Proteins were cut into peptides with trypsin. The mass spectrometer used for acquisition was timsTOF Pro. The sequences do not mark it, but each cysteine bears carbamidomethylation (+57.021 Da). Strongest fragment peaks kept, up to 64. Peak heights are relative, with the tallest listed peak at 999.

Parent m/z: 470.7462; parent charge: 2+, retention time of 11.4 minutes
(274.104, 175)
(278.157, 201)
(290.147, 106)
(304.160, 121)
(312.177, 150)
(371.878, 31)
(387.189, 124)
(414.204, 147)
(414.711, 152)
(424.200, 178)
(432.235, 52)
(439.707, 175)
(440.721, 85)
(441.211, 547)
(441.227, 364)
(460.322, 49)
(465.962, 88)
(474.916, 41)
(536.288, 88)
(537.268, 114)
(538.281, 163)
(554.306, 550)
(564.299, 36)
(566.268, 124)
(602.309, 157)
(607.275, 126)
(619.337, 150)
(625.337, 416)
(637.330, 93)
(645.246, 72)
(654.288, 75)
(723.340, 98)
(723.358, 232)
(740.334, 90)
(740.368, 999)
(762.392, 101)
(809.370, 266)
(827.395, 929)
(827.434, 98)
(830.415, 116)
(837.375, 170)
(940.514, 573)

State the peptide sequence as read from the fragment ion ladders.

Precursor (2+) at m/z 470.7462: neutral mass 939.478 Da.

y fragments, read from the C-terminus, starting with one water and one proton (19.018):
y2 304.160: +285.142 = maybe E + R, or V + W; order not shown
y3 441.227: +137.067 = H
y4 554.306: +113.079 = L/I
y5 625.337: +71.031 = A
y6 740.368: +115.031 = D
y7 827.395: +87.027 = S
End of the y ladder to MH+: 113.09 = L/I

b series (read from the N-terminus; start 1.007, a proton):
b ion 387.189: +386.182 = a stretch that the mass alone does not identify
b ion 637.330: +250.141 = maybe H + L/I; order not shown
Going from the last b ion to the whole peptide (MH+ minus water): 285.14 = maybe E + R, or V + W; order not shown

What the steps support is LSDALH(285.142 Da); they leave the rest open. Mass does not tell L from I, so L stands for either.

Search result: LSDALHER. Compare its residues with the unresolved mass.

- ER: calculated 285.144, observed 285.142
Whole peptide: calculated 939.477 Da, measured 939.478.

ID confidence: firm, 99%
Labelled peaks: int(SDA) 274.104; y2 304.160; b4 387.189; y7(2+) 414.204; y3-NH3 424.200; y3 441.227; y4-H2O 536.288; y4-NH3 537.268; y4 554.306; y5 625.337; b6 637.330; y6-NH3 723.340; y6 740.368; y7 827.395